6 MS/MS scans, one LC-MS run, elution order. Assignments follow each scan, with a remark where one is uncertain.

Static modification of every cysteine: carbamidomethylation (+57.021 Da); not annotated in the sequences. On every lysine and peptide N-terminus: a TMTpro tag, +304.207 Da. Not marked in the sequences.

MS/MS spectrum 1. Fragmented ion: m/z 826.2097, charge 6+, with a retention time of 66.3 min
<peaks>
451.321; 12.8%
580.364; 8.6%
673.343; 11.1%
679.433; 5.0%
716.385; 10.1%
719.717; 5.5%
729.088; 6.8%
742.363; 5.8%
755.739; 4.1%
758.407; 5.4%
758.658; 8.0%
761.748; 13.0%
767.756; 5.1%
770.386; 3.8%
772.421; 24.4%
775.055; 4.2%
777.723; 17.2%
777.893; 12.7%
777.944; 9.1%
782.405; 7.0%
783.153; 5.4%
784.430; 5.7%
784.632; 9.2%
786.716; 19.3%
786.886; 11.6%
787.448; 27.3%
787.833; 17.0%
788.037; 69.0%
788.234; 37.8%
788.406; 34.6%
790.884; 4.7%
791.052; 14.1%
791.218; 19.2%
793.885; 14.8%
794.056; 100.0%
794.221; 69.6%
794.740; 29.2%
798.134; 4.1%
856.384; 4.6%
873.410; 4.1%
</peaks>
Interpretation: unidentified

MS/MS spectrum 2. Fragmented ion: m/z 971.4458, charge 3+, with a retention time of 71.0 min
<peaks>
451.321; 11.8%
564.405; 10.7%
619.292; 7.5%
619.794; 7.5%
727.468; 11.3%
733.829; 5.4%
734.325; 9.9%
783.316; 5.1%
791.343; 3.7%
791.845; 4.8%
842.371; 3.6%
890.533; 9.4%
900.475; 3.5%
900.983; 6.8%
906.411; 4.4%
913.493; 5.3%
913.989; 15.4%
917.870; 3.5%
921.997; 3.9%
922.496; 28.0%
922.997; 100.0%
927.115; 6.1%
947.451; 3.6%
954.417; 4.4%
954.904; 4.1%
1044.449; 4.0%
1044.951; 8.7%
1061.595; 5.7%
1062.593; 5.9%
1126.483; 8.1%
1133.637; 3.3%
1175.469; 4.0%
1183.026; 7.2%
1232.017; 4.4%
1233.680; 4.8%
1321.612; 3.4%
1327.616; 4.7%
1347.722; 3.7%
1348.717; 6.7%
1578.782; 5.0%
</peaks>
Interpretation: no confident match

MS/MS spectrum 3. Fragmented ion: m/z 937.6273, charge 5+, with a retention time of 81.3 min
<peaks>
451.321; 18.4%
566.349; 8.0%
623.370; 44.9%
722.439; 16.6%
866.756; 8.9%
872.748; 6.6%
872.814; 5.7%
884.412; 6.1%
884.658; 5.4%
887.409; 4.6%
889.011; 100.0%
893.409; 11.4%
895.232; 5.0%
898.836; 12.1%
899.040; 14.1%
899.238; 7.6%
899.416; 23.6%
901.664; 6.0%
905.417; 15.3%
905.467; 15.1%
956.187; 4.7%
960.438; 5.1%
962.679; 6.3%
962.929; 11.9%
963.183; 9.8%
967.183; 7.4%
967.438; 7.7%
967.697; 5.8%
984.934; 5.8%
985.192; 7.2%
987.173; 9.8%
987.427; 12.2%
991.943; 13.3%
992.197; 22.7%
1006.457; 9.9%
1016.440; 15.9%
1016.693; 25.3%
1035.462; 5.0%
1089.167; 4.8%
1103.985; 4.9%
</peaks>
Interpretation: SVTS(+79.97)QQDDIIHSHEEDNYVSDREVIHDDS(+79.97)FVGDK
Probability: 10%
Competing matches: SVT(+79.97)SQQDDIIHSHEEDNYVSDREVIHDDS(+79.97)FVGDK (prob. 10%); S(+79.97)VTSQQDDIIHSHEEDNYVSDREVIHDDS(+79.97)FVGDK (prob. 10%); other (prob. 70%)
Peak identities (first sequence): y1+ (451.32); y2+ (566.35); y3+ (623.37); y4+ (722.44)

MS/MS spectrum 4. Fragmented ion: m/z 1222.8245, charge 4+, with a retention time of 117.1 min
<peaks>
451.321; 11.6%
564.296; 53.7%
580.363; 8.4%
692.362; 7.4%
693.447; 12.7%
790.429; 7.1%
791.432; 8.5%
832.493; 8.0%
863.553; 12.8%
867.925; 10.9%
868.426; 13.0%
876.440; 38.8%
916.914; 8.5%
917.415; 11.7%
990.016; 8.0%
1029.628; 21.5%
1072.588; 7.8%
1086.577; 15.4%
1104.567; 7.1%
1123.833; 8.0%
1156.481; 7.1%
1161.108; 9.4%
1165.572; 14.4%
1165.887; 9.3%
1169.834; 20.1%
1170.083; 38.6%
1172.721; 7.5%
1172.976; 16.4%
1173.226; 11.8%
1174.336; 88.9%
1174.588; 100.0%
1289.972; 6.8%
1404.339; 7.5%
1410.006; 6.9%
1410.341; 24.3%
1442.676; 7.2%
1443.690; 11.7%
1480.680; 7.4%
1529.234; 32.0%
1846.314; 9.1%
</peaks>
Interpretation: unidentified

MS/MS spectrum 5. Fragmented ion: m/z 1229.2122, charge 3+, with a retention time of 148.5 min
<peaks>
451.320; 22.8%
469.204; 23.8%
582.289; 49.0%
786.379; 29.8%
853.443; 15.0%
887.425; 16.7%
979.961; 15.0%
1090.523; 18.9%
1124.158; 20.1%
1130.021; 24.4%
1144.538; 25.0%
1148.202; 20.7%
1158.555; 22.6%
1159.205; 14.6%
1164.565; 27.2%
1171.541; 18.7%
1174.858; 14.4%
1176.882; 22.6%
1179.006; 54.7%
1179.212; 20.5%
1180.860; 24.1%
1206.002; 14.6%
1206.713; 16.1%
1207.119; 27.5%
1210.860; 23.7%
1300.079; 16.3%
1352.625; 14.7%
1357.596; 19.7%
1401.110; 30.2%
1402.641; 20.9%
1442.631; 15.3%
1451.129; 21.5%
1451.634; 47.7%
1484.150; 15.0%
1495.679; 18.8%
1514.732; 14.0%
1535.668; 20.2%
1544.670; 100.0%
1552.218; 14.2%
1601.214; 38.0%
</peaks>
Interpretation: no confident match

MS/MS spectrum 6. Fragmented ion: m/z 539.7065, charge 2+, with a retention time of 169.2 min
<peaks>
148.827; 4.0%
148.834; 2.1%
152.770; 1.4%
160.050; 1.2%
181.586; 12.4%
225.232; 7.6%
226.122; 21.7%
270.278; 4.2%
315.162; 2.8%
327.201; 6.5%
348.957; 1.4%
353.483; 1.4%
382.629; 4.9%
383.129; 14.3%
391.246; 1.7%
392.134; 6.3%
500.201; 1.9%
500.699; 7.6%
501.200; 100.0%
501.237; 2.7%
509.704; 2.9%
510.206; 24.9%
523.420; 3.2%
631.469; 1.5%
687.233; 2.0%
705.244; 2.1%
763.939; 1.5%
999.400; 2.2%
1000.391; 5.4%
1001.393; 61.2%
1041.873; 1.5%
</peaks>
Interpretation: no peptide assigned

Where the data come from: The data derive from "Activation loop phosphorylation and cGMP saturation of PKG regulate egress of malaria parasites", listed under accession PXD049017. Taxon: Plasmodium falciparum 3D7. The sample: strain: 3D7; material: schizonts; treatment: compound 2 for 2 h then washout for 15 min; extract: phosphopeptides (SMOAC TiO2 and Fe-NTA), high pH reversed-phase fraction; tmt mix: PKG-GFP control, pkg T695A and pkg T695E lines (rapamycin treated), 3 biological x 2 technical replicates; fraction: 4. Digestion of the proteins employed trypsin. These are CID spectra acquired on Orbitrap Eclipse.